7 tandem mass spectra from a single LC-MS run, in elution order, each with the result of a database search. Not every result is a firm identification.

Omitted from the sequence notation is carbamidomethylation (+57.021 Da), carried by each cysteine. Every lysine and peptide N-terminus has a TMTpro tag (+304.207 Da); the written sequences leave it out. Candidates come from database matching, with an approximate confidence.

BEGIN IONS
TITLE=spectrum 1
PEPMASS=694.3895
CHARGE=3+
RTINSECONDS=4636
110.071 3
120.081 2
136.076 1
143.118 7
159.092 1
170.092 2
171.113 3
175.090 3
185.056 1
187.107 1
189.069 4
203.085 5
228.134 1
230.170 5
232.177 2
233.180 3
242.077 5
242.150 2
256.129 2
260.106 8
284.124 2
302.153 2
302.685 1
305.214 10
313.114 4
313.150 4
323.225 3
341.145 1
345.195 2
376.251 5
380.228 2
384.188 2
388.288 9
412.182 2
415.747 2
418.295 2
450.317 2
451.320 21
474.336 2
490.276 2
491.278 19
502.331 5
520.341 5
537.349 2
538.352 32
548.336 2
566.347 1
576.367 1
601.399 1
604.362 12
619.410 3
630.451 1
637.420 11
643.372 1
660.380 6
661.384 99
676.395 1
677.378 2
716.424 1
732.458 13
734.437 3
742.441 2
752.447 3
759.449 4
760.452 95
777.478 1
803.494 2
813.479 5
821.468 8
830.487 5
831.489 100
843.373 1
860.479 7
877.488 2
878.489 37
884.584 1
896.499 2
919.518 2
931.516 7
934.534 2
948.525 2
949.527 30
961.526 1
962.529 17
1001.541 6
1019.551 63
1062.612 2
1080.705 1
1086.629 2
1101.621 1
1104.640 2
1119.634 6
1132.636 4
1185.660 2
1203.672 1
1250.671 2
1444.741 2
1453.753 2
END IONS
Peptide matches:
- ADIGVAMGIAGS(-h2o)DVSK - 50%
- ADIGVAMGIAGSD(-h2o)VSK - 35%
Labelled peaks under the best match: 143.12 = IG-CO internal, 171.11 = IG internal, 175.09 = AM-CO internal, 185.06 = S(-h2o)D internal, 187.11 = VS internal, 189.07 = MG internal, 203.09 = AM internal, 228.13 = GVA internal, 242.08 = GS(-h2o)D internal, 242.15 = GIA internal, 260.11 = AMG internal, 284.12 = S(-h2o)DV internal, 302.15 = VAM internal, 305.21 = whole tag, 313.11 = AGS(-h2o)D internal, 341.15 = GS(-h2o)DV internal, 376.25 = b1, 451.32 = y1, 491.28 = b2, 520.34 = y2-H2O, 538.35 = y2, 576.37 = a3, 604.36 = b3, 619.41 = y3-H2O, 637.42 = y3, 643.37 = b4-H2O, 661.38 = b4, 732.46 = a5, 734.44 = y4-H2O, 742.44 = b5-H2O, 752.45 = y4, 760.45 = b5, 803.49 = a6, 813.48 = b6-H2O, 821.47 = y5, 831.49 = b6, 860.48 = y6-H2O, 878.49 = y6, 931.52 = y7-H2O, 934.53 = a7, 949.53 = y7, 962.53 = b7, 1001.54 = b8-H2O, 1019.55 = b8, 1062.61 = y8, 1101.62 = y9-H2O, 1104.64 = a9, 1119.63 = y9, 1132.64 = b9, 1185.66 = b10-H2O, 1203.67 = b10, 1250.67 = y10, 1444.74 = b13

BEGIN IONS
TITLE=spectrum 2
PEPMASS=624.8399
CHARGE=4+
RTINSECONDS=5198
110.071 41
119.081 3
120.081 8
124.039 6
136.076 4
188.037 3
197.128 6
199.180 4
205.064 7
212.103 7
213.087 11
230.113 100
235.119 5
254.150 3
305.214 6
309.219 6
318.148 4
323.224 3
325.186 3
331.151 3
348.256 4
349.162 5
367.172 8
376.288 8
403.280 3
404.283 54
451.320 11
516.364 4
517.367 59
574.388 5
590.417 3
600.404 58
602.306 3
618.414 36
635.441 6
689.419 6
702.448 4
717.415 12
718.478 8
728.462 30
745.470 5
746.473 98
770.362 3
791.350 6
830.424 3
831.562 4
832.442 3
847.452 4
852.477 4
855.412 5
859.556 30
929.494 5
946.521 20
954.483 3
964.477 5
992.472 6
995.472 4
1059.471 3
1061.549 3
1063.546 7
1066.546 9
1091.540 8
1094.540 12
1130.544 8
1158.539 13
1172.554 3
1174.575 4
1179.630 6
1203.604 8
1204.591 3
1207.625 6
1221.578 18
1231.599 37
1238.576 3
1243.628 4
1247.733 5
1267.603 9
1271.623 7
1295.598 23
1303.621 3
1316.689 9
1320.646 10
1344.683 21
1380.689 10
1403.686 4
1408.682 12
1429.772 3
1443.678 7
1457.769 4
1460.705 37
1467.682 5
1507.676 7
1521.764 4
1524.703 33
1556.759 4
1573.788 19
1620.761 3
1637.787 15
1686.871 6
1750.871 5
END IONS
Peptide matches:
- VLTQLLGM(ox)VCDVRPQVHPN - 99%
Labelled peaks: 110.07 = imm H, 205.06 = GM(ox) internal, 212.10 = y2-H2O, 213.09 = y2-NH3, 230.11 = y2, 235.12 = HP internal, 305.21 = whole tag, 318.15 = LGM(ox) internal, 325.19 = PQV internal, 349.16 = y3-H2O, 367.17 = y3, 376.29 = a1, 404.28 = b1, 517.37 = b2, 590.42 = a3, 600.40 = b3-H2O, 618.41 = b3, 718.48 = a4, 728.46 = b4-H2O, 746.47 = b4, 830.42 = y7-NH3, 831.56 = a5, 847.45 = y7, 859.56 = b5, 929.49 = y8-NH3, 946.52 = y8, 1061.55 = y9, 1221.58 = y10, 1303.62 = y11-NH3, 1320.65 = y11, 1403.69 = y12-CH4SO, 1460.71 = y13-CH4SO, 1467.68 = y12, 1507.68 = y13-NH3, 1524.70 = y13, 1573.79 = y14-CH4SO, 1620.76 = y14-NH3, 1637.79 = y14, 1686.87 = y15-CH4SO, 1750.87 = y15

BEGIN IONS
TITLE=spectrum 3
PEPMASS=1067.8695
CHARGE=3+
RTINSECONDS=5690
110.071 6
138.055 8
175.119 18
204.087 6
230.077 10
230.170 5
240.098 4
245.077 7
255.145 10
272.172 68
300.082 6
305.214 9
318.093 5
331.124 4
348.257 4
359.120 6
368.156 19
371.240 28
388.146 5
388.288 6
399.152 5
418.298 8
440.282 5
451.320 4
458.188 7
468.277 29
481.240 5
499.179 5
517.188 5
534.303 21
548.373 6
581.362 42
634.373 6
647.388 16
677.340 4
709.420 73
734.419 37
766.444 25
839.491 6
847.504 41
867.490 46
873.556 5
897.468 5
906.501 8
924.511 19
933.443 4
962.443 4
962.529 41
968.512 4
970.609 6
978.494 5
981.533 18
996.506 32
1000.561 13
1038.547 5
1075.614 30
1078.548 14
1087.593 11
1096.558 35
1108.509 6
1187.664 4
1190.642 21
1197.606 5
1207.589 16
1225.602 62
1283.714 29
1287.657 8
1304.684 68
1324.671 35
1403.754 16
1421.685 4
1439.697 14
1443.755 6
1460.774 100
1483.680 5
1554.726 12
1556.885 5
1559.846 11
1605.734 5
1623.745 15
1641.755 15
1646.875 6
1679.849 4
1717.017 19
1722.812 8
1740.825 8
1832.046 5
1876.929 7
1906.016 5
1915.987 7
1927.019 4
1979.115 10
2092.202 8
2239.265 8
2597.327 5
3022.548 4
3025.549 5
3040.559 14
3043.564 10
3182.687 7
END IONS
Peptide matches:
- YIQGTGGDEVDDSVGVNDIDLSLYVPR as its M+1 isotope - 99%
Labelled peaks: 175.12 = y1, 230.08 = ND internal, 245.08 = DE internal, 255.15 = y2-NH3, 272.17 = y2, 300.08 = DDS-H2O internal, 305.21 = whole tag, 318.09 = DDS internal, 331.12 = TGGD internal, 359.12 = GGDE internal, 371.24 = y3, 440.28 = a1, 458.19 = NDID internal, 468.28 = b1, 534.30 = y4, 581.36 = b2, 647.39 = y5, 709.42 = b3, 734.42 = y6, 766.44 = b4, 839.49 = a5, 847.50 = y7, 867.49 = b5, 906.50 = b6-H2O, 924.51 = b6, 962.53 = y8, 981.53 = b7, 1075.61 = y9, 1078.55 = b8-H2O, 1096.56 = b8, 1190.64 = y10, 1197.61 = a9, 1207.59 = b9-H2O, 1225.60 = b9, 1287.66 = y11-NH3, 1304.68 = y11, 1324.67 = b10, 1403.75 = y12, 1421.69 = b11-H2O, 1439.70 = b11, 1443.76 = y13-NH3, 1460.77 = y13, 1554.73 = b12, 1559.85 = y14, 1623.75 = b13-H2O, 1641.76 = b13, 1646.88 = y15, 1722.81 = b14-H2O, 1740.83 = b14, 1876.93 = y17

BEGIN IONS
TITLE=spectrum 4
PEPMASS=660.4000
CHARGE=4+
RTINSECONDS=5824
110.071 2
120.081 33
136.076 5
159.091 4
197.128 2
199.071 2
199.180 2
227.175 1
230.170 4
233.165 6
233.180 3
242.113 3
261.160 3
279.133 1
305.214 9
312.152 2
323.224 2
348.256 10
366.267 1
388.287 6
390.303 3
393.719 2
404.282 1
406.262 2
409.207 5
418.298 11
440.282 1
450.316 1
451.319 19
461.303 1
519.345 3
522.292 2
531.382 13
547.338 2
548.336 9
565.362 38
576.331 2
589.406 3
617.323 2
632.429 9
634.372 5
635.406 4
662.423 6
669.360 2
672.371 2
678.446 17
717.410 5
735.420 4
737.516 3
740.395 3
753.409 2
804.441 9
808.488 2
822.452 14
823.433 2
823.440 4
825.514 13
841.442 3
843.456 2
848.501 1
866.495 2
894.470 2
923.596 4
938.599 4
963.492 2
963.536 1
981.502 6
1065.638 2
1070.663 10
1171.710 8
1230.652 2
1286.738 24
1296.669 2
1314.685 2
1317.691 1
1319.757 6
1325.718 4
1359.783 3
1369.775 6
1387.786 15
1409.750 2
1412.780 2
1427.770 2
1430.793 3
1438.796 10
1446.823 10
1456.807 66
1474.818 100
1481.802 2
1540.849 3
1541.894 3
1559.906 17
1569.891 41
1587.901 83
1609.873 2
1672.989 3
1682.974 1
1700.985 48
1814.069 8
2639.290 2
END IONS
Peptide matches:
- KWFTDTSIILFLNK - 99%
Labelled peaks: 120.08 = imm F, 159.09 = imm W, 199.18 = II-CO internal, 227.18 = II internal, 233.17 = LF-CO internal, 261.16 = LF internal, 305.21 = whole tag, 451.32 = y1, 548.34 = y2-NH3, 565.36 = y2, 678.45 = y3, 737.52 = b1, 808.49 = y4-NH3, 825.51 = y4, 923.60 = b2, 938.60 = y5, 1070.66 = b3, 1171.71 = b4, 1286.74 = b5, 1359.78 = a6, 1369.78 = b6-H2O, 1387.79 = b6, 1446.82 = a7, 1456.81 = b7-H2O, 1474.82 = b7, 1559.91 = a8, 1569.89 = b8-H2O, 1587.90 = b8, 1672.99 = a9, 1682.97 = b9-H2O, 1700.99 = b9, 1814.07 = b10

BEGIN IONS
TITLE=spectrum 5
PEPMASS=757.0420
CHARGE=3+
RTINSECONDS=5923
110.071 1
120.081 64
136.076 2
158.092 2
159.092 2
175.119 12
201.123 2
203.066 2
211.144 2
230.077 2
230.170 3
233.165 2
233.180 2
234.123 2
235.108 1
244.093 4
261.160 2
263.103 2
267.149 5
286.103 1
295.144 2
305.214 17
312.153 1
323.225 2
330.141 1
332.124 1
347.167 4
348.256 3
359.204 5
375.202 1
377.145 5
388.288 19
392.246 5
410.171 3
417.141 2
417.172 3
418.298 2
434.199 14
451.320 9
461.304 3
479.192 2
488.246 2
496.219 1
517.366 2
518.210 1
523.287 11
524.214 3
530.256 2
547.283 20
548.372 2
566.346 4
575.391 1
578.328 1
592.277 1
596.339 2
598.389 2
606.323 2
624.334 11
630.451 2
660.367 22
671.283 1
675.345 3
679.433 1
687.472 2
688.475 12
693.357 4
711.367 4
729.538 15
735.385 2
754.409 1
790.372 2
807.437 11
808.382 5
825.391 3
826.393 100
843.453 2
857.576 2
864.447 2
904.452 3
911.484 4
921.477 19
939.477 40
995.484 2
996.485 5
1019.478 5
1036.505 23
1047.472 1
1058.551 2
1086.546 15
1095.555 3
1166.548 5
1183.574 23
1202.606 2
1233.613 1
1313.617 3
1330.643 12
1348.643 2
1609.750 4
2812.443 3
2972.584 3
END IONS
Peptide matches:
- SMTSDIFFDNFIISGDR - 99%
Labelled peaks: 120.08 = imm F, 158.09 = y1-NH3, 175.12 = y1, 201.12 = IS internal, 203.07 = SD internal, 230.08 = DN internal, 233.17 = IF-CO internal, 235.11 = FD-CO internal, 261.16 = IF internal, 263.10 = FD internal, 267.15 = FF-CO internal, 295.14 = FF internal, 305.21 = whole tag, 330.14 = y3-NH3, 347.17 = y3, 375.20 = NFI internal, 377.15 = FDN internal, 392.25 = b1, 410.17 = FFD internal, 417.17 = y4-NH3, 434.20 = y4, 523.29 = b2, 524.21 = FFDN internal, 530.26 = y5-NH3, 547.28 = y5, 596.34 = a3, 606.32 = b3-H2O, 624.33 = b3, 660.37 = y6, 693.36 = b4-H2O, 711.37 = b4, 807.44 = y7, 808.38 = b5-H2O, 826.39 = b5, 904.45 = y8-NH3, 911.48 = a6, 921.48 = y8, 939.48 = b6, 1019.48 = y9-NH3, 1036.51 = y9, 1058.55 = a7, 1086.55 = b7, 1166.55 = y10-NH3, 1183.57 = y10, 1233.61 = b8, 1313.62 = y11-NH3, 1330.64 = y11, 1348.64 = b9, 1609.75 = b11

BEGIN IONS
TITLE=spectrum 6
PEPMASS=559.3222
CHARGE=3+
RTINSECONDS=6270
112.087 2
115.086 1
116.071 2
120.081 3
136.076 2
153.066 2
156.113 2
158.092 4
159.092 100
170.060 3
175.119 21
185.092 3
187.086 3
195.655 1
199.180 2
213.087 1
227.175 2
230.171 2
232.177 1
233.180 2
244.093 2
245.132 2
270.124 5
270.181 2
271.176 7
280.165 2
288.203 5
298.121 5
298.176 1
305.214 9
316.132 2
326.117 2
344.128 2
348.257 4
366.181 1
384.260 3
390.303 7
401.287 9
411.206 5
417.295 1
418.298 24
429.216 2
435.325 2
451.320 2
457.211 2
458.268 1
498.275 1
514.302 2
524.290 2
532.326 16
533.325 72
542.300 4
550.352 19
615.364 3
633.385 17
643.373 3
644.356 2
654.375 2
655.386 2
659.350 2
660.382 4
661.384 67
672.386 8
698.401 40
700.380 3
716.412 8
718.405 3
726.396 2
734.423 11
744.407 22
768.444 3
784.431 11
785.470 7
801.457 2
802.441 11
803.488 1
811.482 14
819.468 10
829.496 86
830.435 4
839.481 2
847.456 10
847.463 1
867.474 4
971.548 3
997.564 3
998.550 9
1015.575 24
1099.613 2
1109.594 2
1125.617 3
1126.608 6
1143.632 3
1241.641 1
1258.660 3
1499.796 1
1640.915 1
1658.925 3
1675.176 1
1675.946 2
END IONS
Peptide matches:
- LDQWLT(-h2o)TMLLR - 70%
- LDQWLTT(-h2o)MLLR - 5%
Labelled peaks under the best match: 112.09 = imm R-NH3, 158.09 = y1-NH3, 159.09 = imm W, 175.12 = y1, 185.09 = T(-h2o)T internal, 199.18 = LL-CO internal, 227.18 = LL internal, 244.09 = DQ internal, 245.13 = ML internal, 271.18 = y2-NH3, 280.17 = LT(-h2o)T-H2O internal, 288.20 = y2, 298.12 = T(-h2o)TM-H2O internal, 298.18 = LT(-h2o)T internal, 305.21 = whole tag, 316.13 = T(-h2o)TM internal, 384.26 = y3-NH3, 390.30 = a1, 401.29 = y3, 418.30 = b1, 429.22 = LT(-h2o)TM internal, 532.33 = y4, 533.33 = b2, 615.36 = y5-H2O, 643.37 = b3-H2O, 644.36 = b3-NH3, 661.38 = b3, 698.40 = y6-H2O, 716.41 = y6, 811.48 = y7-H2O, 819.47 = a4, 829.50 = y7, 830.44 = b4-NH3, 847.46 = b4, 997.56 = y8-H2O, 998.55 = y8-NH3, 1015.58 = y8, 1125.62 = y9-H2O, 1143.63 = y9, 1241.64 = y10-NH3, 1258.66 = y10, 1675.95 = precursor

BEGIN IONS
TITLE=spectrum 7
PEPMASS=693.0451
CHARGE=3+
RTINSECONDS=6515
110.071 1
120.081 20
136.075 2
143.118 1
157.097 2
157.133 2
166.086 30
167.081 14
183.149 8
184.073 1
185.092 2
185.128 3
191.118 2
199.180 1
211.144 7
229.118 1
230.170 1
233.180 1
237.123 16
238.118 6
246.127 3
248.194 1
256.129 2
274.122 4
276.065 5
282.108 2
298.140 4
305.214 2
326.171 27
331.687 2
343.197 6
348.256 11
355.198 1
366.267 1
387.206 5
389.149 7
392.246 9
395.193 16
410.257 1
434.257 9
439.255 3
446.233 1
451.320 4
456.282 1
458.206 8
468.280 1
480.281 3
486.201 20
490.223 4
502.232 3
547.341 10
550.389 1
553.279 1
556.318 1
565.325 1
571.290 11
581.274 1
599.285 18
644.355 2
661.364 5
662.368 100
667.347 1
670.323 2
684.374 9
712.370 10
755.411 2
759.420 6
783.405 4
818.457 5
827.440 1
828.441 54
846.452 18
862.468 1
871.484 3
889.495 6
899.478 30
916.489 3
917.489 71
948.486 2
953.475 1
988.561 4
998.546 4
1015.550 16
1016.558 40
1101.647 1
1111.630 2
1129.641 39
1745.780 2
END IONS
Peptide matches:
- ELDPSAVLPLDCLLAF - 99%
Labelled peaks: 120.08 = imm F, 157.10 = PS-CO internal, 157.13 = LA-CO internal, 166.09 = y1, 167.08 = PS-H2O internal, 183.15 = LP-CO internal, 185.09 = PS internal, 185.13 = LA internal, 211.14 = LP internal, 229.12 = LD internal, 237.12 = y2, 238.12 = PSA-H2O internal, 246.13 = CL-CO internal, 256.13 = PSA internal, 274.12 = CL internal, 276.07 = DC internal, 305.21 = whole tag, 326.17 = LDP internal, 355.20 = PSAV internal, 387.21 = CLL internal, 389.15 = LDC internal, 434.26 = b1, 439.26 = LPLD internal, 468.28 = PSAVL internal, 486.20 = PLDC internal, 502.23 = LDCL internal, 547.34 = b2, 599.29 = PLDCL internal, 644.36 = b3-H2O, 662.37 = b3, 712.37 = PLDCLL internal, 759.42 = b4, 818.46 = a5, 828.44 = b5-H2O, 846.45 = b5, 889.50 = a6, 899.48 = b6-H2O, 917.49 = b6, 948.49 = y8, 988.56 = a7, 998.55 = b7-H2O, 1016.56 = b7, 1101.65 = a8, 1111.63 = b8-H2O, 1129.64 = b8

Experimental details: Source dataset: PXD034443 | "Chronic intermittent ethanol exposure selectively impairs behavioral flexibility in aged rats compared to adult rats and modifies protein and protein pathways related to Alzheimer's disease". The sample was obtained from Rattus norvegicus. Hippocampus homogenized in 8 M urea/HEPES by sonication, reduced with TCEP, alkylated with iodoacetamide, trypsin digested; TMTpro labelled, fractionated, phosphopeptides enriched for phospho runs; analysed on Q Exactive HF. Sample details: material: hippocampus; time: aged (70 weeks old at start); tmt mix: ethanol gavage and water gavage rats; fraction: 17. Protein digestion was performed with trypsin. Tandem mass spectra were obtained on Q Exactive HF.